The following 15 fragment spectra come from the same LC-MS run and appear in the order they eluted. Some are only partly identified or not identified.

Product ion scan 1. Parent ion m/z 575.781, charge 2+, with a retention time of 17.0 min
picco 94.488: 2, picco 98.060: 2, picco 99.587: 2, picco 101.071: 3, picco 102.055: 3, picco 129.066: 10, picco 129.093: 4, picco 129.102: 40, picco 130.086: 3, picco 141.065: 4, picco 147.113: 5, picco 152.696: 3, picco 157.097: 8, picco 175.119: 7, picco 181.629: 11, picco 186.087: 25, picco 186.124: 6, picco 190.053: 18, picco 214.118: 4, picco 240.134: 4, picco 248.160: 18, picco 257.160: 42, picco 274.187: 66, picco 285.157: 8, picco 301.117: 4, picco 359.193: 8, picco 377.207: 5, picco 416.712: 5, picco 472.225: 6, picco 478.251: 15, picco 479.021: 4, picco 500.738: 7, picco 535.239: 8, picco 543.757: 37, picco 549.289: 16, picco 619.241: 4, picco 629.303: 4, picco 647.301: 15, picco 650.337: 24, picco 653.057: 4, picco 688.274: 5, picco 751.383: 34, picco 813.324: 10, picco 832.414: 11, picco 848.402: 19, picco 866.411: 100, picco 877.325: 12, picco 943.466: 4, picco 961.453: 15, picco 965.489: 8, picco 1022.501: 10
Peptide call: AGGVDTTATETK
Match confidence: 99%
Molecular formula: C46H79N13O21; Calculated monoisotopic mass: 1149.5513 Da; Observed mass: 1149.547 Da; Residues the ladder does not order: A1-G2
Fragment annotation:
* 147.113 = y1
* 248.160 = y2
* 377.207 = y3
* 478.251 = y4
* 549.289 = y5
* 650.337 = y6
* 751.383 = y7
* 866.411 = y8
* 965.489 = y9
* 1022.501 = y10
* 129.066 = b2
* 186.087 = b3
* 285.157 = b4
* 129.102 = y1-H2O
* 130.086 = y1-NH3
* 359.193 = y3-H2O
* 848.402 = y8-H2O
* 101.071 = a2
* 257.160 = a4
* 157.097 = internal GV
* 214.118 = internal GGV
* 102.055 = imm(E)

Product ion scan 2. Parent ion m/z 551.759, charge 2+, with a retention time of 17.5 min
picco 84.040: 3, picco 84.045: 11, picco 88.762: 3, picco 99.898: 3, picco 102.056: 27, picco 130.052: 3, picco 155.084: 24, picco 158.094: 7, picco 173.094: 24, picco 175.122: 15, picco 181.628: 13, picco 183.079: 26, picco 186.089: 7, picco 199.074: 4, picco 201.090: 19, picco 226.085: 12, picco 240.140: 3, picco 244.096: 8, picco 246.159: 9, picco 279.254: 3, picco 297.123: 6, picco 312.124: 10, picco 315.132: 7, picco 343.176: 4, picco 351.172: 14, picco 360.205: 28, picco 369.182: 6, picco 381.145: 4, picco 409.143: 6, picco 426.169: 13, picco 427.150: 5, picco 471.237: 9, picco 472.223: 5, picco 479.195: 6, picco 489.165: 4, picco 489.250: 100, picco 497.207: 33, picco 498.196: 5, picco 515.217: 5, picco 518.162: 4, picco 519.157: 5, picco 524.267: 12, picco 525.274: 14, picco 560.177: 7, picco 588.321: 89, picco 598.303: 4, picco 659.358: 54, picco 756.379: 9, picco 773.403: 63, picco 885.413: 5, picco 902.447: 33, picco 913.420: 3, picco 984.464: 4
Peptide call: EAENAVENAR
Match confidence: 99%
Molecular formula: C43H71N15O19; Calculated monoisotopic mass: 1101.5051 Da; Observed mass: 1101.503 Da; Residues the ladder does not order: E1-A2
Fragment annotation:
* 175.122 = y1
* 246.159 = y2
* 360.205 = y3
* 489.250 = y4
* 588.321 = y5
* 659.358 = y6
* 773.403 = y7
* 902.447 = y8
* 201.090 = b2
* 515.217 = b5
* 158.094 = y1-NH3
* 343.176 = y3-NH3
* 471.237 = y4-H2O
* 472.223 = y4-NH3
* 756.379 = y7-NH3
* 885.413 = y8-NH3
* 183.079 = b2-H2O
* 312.124 = b3-H2O
* 426.169 = b4-H2O
* 427.150 = b4-NH3
* 497.207 = b5-H2O
* 498.196 = b5-NH3
* 102.056 = a1
* 173.094 = a2
* 186.089 = internal NA
* 226.085 = internal EN-H2O
* 244.096 = internal EN
* 84.045 = imm(E-H2O)

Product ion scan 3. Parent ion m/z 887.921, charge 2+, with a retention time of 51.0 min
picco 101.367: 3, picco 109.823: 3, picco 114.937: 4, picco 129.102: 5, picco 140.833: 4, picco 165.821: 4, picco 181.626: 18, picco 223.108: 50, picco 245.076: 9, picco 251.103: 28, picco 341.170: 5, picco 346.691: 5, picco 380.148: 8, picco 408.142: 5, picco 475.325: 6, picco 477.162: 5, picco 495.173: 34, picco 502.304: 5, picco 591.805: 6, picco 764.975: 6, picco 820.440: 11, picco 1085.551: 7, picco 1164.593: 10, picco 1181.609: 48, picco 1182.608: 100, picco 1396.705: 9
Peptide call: SYEDVPTYSEESLKK
Match confidence: 90%
Molecular formula: C78H119N17O30; Calculated monoisotopic mass: 1773.8309 Da; Observed mass: 1773.827 Da; Residues the ladder does not order: S1-Y2, P6-Y8, S9-E11, S12-K15
Fragment annotation:
* 475.325 = y4
* 820.440 = y7
* 1181.609 = y10
* 251.103 = b2
* 380.148 = b3
* 495.173 = b4
* 129.102 = y1-H2O
* 477.162 = b4-H2O
* 223.108 = a2
* 245.076 = internal ED
* 408.142 = internal YED

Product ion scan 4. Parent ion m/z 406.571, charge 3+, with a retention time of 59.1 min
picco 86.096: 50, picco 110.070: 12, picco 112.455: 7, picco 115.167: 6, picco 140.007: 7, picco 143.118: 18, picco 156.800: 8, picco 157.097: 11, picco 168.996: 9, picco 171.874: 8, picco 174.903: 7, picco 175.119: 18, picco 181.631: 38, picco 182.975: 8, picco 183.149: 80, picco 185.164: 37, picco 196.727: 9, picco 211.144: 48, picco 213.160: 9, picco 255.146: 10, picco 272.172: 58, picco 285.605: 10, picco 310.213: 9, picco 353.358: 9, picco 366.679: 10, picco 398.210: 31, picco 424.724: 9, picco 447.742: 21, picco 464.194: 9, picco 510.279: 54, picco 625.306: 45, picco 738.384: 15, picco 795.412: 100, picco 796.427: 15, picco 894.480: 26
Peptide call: IPLVGLDTHPR
Match confidence: 99%
Molecular formula: C55H92N16O15; Calculated monoisotopic mass: 1216.6928 Da; Observed mass: 1216.691 Da; Residues the ladder does not order: I1-P2, T8-H9
Fragment annotation:
* 175.119 = y1
* 272.172 = y2
* 510.279 = y4
* 625.306 = y5
* 738.384 = y6
* 795.412 = y7
* 398.210 = y7++
* 894.480 = y8
* 447.742 = y8++
* 211.144 = b2
* 255.146 = y2-NH3
* 183.149 = a2
* 157.097 = internal VG
* 185.164 = internal LV-CO
* 213.160 = internal LV
* 310.213 = internal PLV
* 86.096 = imm(L/I)
* 110.070 = imm(H)

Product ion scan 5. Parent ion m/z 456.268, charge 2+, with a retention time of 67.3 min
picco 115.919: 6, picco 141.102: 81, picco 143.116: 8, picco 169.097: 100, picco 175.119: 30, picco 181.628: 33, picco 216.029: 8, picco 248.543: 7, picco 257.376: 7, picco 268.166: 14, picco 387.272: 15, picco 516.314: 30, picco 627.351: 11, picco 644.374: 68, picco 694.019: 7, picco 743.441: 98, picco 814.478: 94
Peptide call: PAVQELVR
Match confidence: 99%
Molecular formula: C40H70N12O12; Calculated monoisotopic mass: 910.5236 Da; Observed mass: 910.521 Da; Residues the ladder does not order: L6-V7
Fragment annotation:
* 175.119 = y1
* 387.272 = y3
* 516.314 = y4
* 644.374 = y5
* 743.441 = y6
* 814.478 = y7
* 169.097 = b2
* 268.166 = b3
* 627.351 = y5-NH3
* 141.102 = a2

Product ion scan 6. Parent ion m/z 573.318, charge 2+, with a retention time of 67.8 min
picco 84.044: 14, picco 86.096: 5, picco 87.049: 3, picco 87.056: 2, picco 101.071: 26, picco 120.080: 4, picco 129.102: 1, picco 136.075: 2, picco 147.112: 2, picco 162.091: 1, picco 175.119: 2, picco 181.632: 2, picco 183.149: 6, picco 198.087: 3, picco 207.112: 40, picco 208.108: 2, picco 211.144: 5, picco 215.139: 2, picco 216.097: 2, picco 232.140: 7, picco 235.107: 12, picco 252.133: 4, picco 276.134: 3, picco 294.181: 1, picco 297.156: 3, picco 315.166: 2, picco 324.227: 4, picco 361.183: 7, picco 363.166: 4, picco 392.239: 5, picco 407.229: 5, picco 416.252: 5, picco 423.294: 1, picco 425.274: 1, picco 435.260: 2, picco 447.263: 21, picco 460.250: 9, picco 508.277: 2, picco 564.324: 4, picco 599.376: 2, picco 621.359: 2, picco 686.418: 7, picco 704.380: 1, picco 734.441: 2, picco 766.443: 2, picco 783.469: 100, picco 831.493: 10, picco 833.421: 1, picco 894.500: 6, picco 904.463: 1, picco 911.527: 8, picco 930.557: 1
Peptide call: SFQPILVEGR
Match confidence: 99%
Molecular formula: C52H84N14O15; Calculated monoisotopic mass: 1144.6241 Da; Observed mass: 1144.621 Da; Residues the ladder does not order: S1-F2
Fragment annotation:
* 175.119 = y1
* 232.140 = y2
* 361.183 = y3
* 460.250 = y4
* 686.418 = y6
* 783.469 = y7
* 392.239 = y7++
* 911.527 = y8
* 235.107 = b2
* 363.166 = b3
* 766.443 = y7-NH3
* 894.500 = y8-NH3
* 447.263 = y8-H2O++
* 207.112 = a2
* 183.149 = internal PI-CO
* 211.144 = internal PI
* 276.134 = internal FQ
* 324.227 = internal PIL
* 423.294 = internal PILV
* 84.044 = imm(E-H2O)
* 86.096 = imm(L/I)
* 101.071 = imm(Q)
* 120.080 = imm(F)

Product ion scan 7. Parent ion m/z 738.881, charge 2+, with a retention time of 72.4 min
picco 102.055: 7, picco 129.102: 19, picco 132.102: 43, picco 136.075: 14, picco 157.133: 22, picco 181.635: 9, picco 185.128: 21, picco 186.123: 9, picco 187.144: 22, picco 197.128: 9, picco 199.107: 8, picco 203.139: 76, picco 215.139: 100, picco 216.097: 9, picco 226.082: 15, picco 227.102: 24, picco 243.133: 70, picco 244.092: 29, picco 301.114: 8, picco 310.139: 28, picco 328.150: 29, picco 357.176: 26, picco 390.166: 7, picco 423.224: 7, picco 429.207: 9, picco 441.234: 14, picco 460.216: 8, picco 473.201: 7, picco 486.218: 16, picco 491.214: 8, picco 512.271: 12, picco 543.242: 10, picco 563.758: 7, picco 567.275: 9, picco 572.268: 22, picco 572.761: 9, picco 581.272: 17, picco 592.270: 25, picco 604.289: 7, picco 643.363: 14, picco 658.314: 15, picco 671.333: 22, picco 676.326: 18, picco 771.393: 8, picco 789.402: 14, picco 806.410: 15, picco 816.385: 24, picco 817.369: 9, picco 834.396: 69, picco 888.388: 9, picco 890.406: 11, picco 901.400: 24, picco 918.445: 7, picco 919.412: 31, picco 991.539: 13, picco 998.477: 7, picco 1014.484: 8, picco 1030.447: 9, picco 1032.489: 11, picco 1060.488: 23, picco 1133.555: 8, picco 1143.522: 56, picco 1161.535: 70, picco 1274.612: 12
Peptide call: LENEGKYPETIAL
Match confidence: 99%
Molecular formula: C66H105N15O23; Calculated monoisotopic mass: 1475.7508 Da; Observed mass: 1475.747 Da; Residues the ladder does not order: L1-E2, P8-E9
Fragment annotation:
* 132.102 = y1
* 203.139 = y2
* 643.363 = y6
* 991.539 = y9
* 243.133 = b2
* 357.176 = b3
* 486.218 = b4
* 543.242 = b5
* 671.333 = b6
* 834.396 = b7
* 1060.488 = b9
* 1161.535 = b10
* 581.272 = b10++
* 1274.612 = b11
* 185.128 = y2-H2O
* 816.385 = b7-H2O
* 817.369 = b7-NH3
* 1143.522 = b10-H2O
* 572.268 = b10-H2O++
* 572.761 = b10-NH3++
* 215.139 = a2
* 1032.489 = a9
* 186.123 = internal GK
* 199.107 = internal PE-CO
* 216.097 = internal EN-CO
* 226.082 = internal EN-H2O
* 227.102 = internal PE
* 244.092 = internal EN
* 301.114 = internal NEG
* 310.139 = internal PET-H2O
* 328.150 = internal PET
* 390.166 = internal YPE
* 429.207 = internal NEGK
* 441.234 = internal PETI
* 491.214 = internal YPET
* 512.271 = internal PETIA
* 102.055 = imm(E)
* 136.075 = imm(Y)

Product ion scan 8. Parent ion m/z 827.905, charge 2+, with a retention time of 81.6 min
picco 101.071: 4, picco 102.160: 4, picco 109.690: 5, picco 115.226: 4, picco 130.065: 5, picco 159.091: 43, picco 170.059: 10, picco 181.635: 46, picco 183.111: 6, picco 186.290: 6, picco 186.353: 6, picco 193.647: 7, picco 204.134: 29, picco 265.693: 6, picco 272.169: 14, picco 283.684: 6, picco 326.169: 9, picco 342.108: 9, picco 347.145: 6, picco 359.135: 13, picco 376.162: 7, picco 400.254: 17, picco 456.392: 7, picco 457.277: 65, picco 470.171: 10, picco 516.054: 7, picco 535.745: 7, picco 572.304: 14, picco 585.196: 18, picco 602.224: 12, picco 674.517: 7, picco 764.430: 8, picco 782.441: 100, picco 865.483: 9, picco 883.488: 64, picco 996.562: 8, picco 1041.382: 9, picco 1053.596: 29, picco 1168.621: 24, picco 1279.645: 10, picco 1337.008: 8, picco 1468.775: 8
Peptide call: WGDQDGLTPLDGPVGK
Match confidence: 99%
Molecular formula: C73H111N19O25; Calculated monoisotopic mass: 1653.7999 Da; Observed mass: 1653.795 Da; Residues the ladder does not order: W1-D3, G6-L7, P9-L10, P13-V14, G15-K16
Fragment annotation:
* 204.134 = y2
* 400.254 = y4
* 457.277 = y5
* 572.304 = y6
* 782.441 = y8
* 883.488 = y9
* 1053.596 = y11
* 1168.621 = y12
* 359.135 = b3
* 602.224 = b5
* 764.430 = y8-H2O
* 865.483 = y9-H2O
* 1279.645 = y13-NH3
* 470.171 = b4-NH3
* 585.196 = b5-NH3
* 326.169 = internal PLD
* 101.071 = imm(Q)
* 159.091 = imm(W)

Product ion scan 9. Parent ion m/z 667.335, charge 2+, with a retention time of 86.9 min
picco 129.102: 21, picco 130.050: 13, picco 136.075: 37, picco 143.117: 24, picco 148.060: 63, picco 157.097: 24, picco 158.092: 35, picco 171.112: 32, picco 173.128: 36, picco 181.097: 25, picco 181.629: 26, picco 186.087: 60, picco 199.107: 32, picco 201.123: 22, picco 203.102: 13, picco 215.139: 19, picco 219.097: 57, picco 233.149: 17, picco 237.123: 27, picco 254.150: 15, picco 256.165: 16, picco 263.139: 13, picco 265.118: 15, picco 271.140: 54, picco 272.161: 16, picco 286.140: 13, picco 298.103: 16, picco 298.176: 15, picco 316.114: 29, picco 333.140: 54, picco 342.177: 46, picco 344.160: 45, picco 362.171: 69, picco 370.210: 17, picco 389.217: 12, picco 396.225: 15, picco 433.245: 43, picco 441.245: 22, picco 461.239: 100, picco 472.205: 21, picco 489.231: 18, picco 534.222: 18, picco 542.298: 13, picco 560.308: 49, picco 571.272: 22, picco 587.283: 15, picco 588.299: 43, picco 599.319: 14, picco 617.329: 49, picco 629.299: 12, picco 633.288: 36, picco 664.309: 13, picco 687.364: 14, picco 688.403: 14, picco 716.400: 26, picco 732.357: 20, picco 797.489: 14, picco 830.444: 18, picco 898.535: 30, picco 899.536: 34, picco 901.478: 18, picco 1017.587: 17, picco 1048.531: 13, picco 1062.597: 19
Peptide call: GDIPTYVVGVNAE
Match confidence: 99%
Molecular formula: C59H92N14O21; Calculated monoisotopic mass: 1332.6561 Da; Observed mass: 1332.655 Da; Residues the ladder does not order: G1-I3, P4-Y6, G9-V10
Fragment annotation:
* 148.060 = y1
* 219.097 = y2
* 333.140 = y3
* 489.231 = y5
* 588.299 = y6
* 687.364 = y7
* 1048.531 = y10
* 286.140 = b3
* 130.050 = y1-H2O
* 316.114 = y3-NH3
* 472.205 = y5-NH3
* 571.272 = y6-NH3
* 629.299 = b6-H2O
* 256.165 = internal VVG
* 271.140 = internal GVN
* 342.177 = internal GVNA
* 344.160 = internal PTY-H2O
* 362.171 = internal PTY
* 370.210 = internal VGVN
* 461.239 = internal PTYV
* 560.308 = internal PTYVV
* 617.329 = internal PTYVVG
* 136.075 = imm(Y)

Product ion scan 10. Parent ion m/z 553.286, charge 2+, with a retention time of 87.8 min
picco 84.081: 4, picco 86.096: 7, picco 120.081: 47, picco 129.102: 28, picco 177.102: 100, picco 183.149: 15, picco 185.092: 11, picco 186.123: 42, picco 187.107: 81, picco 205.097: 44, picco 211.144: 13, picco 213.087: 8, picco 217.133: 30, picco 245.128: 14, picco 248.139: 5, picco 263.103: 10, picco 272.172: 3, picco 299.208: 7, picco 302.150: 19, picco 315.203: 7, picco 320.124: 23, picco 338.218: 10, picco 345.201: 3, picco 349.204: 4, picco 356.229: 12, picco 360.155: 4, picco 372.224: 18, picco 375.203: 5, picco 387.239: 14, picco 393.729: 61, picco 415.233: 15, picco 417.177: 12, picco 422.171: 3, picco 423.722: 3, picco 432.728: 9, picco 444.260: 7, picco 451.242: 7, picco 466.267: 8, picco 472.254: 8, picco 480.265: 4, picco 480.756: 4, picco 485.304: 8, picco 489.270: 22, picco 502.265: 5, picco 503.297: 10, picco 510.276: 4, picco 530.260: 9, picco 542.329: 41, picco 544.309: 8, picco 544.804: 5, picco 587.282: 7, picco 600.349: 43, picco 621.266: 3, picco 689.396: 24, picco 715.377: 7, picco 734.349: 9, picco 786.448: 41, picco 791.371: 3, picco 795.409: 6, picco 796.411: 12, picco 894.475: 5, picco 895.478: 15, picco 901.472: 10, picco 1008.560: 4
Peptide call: GFDPFGLGKPA
Match confidence: 99%
Molecular formula: C53H76N12O14; Calculated monoisotopic mass: 1104.5604 Da; Observed mass: 1104.557 Da; Residues the ladder does not order: G1-F2, P10-A11
Fragment annotation:
* 187.107 = y2
* 315.203 = y3
* 372.224 = y4
* 485.304 = y5
* 542.329 = y6
* 689.396 = y7
* 345.201 = y7++
* 786.448 = y8
* 393.729 = y8++
* 901.472 = y9
* 451.242 = y9++
* 205.097 = b2
* 320.124 = b3
* 417.177 = b4
* 621.266 = b6
* 734.349 = b7
* 791.371 = b8
* 177.102 = a2
* 185.092 = internal DP-CO
* 186.123 = internal GK
* 213.087 = internal DP
* 217.133 = internal PF-CO
* 245.128 = internal PF
* 263.103 = internal FD
* 299.208 = internal LGK
* 302.150 = internal PFG
* 356.229 = internal GLGK
* 360.155 = internal FDP
* 375.203 = internal FGLG
* 415.233 = internal PFGL
* 472.254 = internal PFGLG
* 600.349 = internal PFGLGK
* 84.081 = imm(K-NH3)
* 86.096 = imm(L/I)
* 120.081 = imm(F)

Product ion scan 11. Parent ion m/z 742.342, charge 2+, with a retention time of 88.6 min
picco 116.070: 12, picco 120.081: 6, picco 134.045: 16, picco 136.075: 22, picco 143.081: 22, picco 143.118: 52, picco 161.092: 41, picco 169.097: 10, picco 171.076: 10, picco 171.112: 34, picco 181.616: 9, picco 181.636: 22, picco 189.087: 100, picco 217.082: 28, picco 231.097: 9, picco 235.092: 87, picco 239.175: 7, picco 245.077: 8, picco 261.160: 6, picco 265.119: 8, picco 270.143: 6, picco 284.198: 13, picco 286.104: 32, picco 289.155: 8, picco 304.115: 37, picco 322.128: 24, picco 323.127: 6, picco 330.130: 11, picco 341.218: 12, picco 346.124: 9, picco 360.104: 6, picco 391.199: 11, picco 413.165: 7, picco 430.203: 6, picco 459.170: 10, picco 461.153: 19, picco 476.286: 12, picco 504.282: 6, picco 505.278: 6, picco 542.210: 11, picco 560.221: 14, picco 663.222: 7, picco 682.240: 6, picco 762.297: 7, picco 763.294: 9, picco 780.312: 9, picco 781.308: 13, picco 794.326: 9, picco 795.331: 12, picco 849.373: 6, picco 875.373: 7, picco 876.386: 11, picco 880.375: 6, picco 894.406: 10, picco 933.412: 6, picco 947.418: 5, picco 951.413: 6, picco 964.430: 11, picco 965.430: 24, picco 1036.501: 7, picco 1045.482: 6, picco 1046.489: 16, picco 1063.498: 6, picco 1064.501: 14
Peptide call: GILGYTEDDVVSTD
Match confidence: 99%
Molecular formula: C63H98N14O27; Calculated monoisotopic mass: 1482.6726 Da; Observed mass: 1482.669 Da; Residues the ladder does not order: G1-I2, T6-D9
Fragment annotation:
* 134.045 = y1
* 235.092 = y2
* 322.128 = y3
* 171.112 = b2
* 284.198 = b3
* 341.218 = b4
* 504.282 = b5
* 964.430 = b9
* 1063.498 = b10
* 217.082 = y2-H2O
* 304.115 = y3-H2O
* 1045.482 = b10-H2O
* 143.118 = a2
* 476.286 = a5
* 330.130 = internal DDV
* 346.124 = internal TED
* 360.104 = internal EDD
* 459.170 = internal EDDV
* 461.153 = internal TEDD
* 136.075 = imm(Y)

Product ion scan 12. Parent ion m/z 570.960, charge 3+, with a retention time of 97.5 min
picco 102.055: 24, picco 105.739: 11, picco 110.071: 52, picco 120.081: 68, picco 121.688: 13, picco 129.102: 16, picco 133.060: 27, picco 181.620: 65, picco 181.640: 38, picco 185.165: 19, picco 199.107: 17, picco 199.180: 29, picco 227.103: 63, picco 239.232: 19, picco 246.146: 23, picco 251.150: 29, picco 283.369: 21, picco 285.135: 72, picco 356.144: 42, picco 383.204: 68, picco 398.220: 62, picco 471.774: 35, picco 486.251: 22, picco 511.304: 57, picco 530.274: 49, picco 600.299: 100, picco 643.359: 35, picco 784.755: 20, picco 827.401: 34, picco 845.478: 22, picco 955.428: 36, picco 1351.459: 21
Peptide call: NKEDLPEELIFHIN
Match confidence: 99%
Molecular formula: C77H119N19O25; Calculated monoisotopic mass: 1709.8625 Da; Observed mass: 1709.858 Da; Residues the ladder does not order: N1-L5, P6-E8
Fragment annotation:
* 133.060 = y1
* 246.146 = y2
* 383.204 = y3
* 530.274 = y4
* 643.359 = y5
* 600.299 = b5
* 955.428 = b8
* 356.144 = internal PEE
* 398.220 = internal IFH
* 511.304 = internal LIFH
* 102.055 = imm(E)
* 110.071 = imm(H)
* 120.081 = imm(F)

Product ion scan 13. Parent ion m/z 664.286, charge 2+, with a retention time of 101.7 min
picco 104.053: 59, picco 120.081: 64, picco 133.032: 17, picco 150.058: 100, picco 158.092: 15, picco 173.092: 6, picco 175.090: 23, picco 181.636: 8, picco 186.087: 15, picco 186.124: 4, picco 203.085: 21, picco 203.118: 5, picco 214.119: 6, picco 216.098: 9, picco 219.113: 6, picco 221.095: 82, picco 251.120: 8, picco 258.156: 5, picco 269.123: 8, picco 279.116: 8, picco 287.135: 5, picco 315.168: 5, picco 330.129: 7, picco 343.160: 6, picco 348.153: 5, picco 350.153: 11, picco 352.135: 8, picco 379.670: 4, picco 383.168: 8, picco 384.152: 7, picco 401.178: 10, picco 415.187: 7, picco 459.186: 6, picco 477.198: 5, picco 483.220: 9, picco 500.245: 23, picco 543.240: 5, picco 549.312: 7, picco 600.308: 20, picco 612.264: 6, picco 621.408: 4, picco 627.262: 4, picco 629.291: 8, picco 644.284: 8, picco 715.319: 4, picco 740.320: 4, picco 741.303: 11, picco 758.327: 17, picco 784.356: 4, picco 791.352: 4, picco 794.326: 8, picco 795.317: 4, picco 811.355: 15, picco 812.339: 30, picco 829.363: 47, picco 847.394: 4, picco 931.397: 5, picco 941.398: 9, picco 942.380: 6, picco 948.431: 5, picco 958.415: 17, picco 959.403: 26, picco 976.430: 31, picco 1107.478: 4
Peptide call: NATNVEEAFMAM
Match confidence: 99%
Molecular formula: C55H86N14O20S2; Calculated monoisotopic mass: 1326.5584 Da; Observed mass: 1326.557 Da; Residues the ladder does not order: N1-A2
Fragment annotation:
* 150.058 = y1
* 221.095 = y2
* 352.135 = y3
* 186.087 = b2
* 287.135 = b3
* 401.178 = b4
* 500.245 = b5
* 629.291 = b6
* 758.327 = b7
* 829.363 = b8
* 976.430 = b9
* 1107.478 = b10
* 203.085 = y2-H2O
* 269.123 = b3-H2O
* 383.168 = b4-H2O
* 384.152 = b4-NH3
* 483.220 = b5-NH3
* 612.264 = b6-NH3
* 740.320 = b7-H2O
* 741.303 = b7-NH3
* 811.355 = b8-H2O
* 812.339 = b8-NH3
* 959.403 = b9-NH3
* 158.092 = a2
* 173.092 = internal AT
* 186.124 = internal NV-CO
* 214.119 = internal NV
* 216.098 = internal TN
* 219.113 = internal AF
* 251.120 = internal FM-CO
* 279.116 = internal FM
* 315.168 = internal TNV
* 330.129 = internal EEA
* 343.160 = internal NVE
* 348.153 = internal EAF
* 350.153 = internal AFM
* 477.198 = internal EEAF
* 104.053 = imm(M)
* 120.081 = imm(F)

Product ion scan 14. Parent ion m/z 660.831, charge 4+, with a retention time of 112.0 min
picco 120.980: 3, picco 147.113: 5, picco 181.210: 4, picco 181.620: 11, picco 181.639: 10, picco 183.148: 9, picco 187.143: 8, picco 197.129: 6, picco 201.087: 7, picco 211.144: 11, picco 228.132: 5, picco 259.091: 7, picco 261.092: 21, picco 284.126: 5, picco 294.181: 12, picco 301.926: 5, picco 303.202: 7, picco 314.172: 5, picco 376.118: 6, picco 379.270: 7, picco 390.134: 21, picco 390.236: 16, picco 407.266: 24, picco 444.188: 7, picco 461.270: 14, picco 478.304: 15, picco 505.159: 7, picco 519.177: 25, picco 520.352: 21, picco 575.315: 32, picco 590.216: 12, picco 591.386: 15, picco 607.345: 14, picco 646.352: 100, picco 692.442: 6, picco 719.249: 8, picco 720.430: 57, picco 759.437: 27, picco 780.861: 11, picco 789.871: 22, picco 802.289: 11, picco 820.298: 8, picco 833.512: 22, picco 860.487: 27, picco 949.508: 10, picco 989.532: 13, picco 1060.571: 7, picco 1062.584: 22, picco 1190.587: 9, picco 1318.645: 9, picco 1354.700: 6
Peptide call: IPPVLAELN[Deamidated]DPMEETETIANASGVK as its M+1 isotope
Match confidence: 75%
Other possibilities: IPPVLAELNDPMEETETIANASGVK as its M+2 isotope, 15%
The extra dalton could be deamidation or an isotope peak.
Observed mass: 2639.295 Da (M+1 peak)
Fragment annotation under the best match:
* 147.113 = y1
* 303.202 = y3
* 390.236 = y4
* 461.270 = y5
* 575.315 = y6
* 646.352 = y7
* 759.437 = y8
* 860.487 = y9
* 989.532 = y10
* 211.144 = b2
* 407.266 = b4
* 520.352 = b5
* 591.386 = b6
* 720.430 = b7
* 833.512 = b8
* 183.148 = a2
* 379.270 = a4
* 197.129 = internal PV
* 201.087 = internal AE
* 259.091 = internal EE
* 261.092 = internal ME
* 294.181 = internal PPV
* 314.172 = internal LAE
* 390.134 = internal MEE
* 478.304 = internal PPVLA
* 607.345 = internal PPVLAE

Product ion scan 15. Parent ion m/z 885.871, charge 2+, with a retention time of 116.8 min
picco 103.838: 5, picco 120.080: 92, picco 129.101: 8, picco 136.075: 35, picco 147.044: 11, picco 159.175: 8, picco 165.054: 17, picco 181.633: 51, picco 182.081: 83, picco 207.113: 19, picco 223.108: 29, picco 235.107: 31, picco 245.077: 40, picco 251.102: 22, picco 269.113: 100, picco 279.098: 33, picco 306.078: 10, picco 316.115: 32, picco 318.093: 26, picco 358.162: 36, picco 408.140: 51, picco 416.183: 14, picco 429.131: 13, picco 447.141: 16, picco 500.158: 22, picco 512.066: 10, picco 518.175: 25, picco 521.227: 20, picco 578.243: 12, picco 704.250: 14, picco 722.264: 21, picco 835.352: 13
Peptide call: SDDEAFGIYDELFSY
Match confidence: 99%
Molecular formula: C81H107N15O30; Calculated monoisotopic mass: 1769.7308 Da; Observed mass: 1769.727 Da; Residues the ladder does not order: S1-D3, F6-G7, Y9-L12
Fragment annotation:
* 182.081 = y1
* 269.113 = y2
* 416.183 = y3
* 318.093 = b3
* 447.141 = b4
* 518.175 = b5
* 722.264 = b7
* 835.352 = b8
* 251.102 = y2-H2O
* 429.131 = b4-H2O
* 500.158 = b5-H2O
* 704.250 = b7-H2O
* 207.113 = internal FS-CO
* 235.107 = internal FS
* 245.077 = internal DE
* 279.098 = internal YD
* 316.115 = internal DEA
* 358.162 = internal DEL
* 408.140 = internal YDE
* 521.227 = internal IYDE
* 120.080 = imm(F)
* 136.075 = imm(Y)

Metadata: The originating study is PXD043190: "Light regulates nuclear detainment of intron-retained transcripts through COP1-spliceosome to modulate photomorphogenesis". Sampled organism(s): Arabidopsis thaliana. The sample: genotype: DCS2 overexpression (YFP tag); treatment: immunoprecipitation bait DCS2 (YFP tag). Cleaved with trypsin. Acquisition details: instrument Orbitrap Fusion, fragmentation HCD.